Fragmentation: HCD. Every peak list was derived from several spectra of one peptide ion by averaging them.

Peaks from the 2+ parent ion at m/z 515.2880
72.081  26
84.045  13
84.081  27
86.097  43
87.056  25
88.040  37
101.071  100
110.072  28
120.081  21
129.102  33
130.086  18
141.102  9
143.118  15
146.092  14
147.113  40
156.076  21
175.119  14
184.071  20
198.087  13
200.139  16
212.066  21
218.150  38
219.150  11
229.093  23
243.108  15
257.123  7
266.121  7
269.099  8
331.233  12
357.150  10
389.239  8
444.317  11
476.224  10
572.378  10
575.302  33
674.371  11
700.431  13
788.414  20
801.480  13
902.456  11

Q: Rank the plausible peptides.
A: NNTQQLIAK (confident)

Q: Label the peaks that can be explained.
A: {"147.113": "y1+", "218.150": "y2+", "331.233": "y3+", "444.317": "y4+", "572.378": "y5+", "700.431": "y6+", "801.480": "y7+", "229.093": "b2+", "129.102": "y1-H2O+", "130.086": "y1-NH3+", "200.139": "y2-H2O+", "212.066": "b2-NH3+", "87.056": "a1+", "84.045": "imm. Q-NH3", "84.081": "imm. K-NH3", "86.097": "imm. L/I", "101.071": "imm. Q", "219.150": "y2+ 13C"}

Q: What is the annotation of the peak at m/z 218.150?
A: The ion at m/z 218.150 is y2+, corresponding to the last 2 residues (AK), charge 1+.